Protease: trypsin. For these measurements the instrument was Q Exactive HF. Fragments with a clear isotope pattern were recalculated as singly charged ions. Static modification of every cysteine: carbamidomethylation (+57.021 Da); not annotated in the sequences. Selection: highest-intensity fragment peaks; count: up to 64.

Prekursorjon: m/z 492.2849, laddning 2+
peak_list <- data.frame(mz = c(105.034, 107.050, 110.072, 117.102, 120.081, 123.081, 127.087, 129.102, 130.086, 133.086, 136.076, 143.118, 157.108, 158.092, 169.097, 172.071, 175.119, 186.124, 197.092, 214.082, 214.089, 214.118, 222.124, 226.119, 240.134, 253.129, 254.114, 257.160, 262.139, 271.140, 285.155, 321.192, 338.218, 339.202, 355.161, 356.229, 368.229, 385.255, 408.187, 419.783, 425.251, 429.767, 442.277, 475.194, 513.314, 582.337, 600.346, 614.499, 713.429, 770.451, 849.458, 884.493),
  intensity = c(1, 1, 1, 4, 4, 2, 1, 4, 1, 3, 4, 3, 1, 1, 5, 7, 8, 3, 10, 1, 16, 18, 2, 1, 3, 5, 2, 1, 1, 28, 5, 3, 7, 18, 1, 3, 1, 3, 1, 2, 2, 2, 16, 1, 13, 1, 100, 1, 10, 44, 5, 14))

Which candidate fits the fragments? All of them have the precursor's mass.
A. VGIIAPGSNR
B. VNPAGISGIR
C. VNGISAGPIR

Option C.

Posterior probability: 99%
Assignments:
  157.108 y1-H2O
  158.092 y1-NH3
  172.071 internal NG
  175.119 y1
  186.124 a2
  197.092 b2-NH3
  214.118 b2
  226.119 internal AGP
  253.129 b3-H2O
  254.114 b3-NH3
  257.160 y5^2+
  271.140 b3
  285.155 internal NGI
  339.202 internal AGPI
  368.229 y3-NH3
  385.255 y3
  425.251 y4-NH3
  442.277 y4
  513.314 y5
  582.337 y6-H2O
  600.346 y6
  713.429 y7
  770.451 y8
  884.493 y9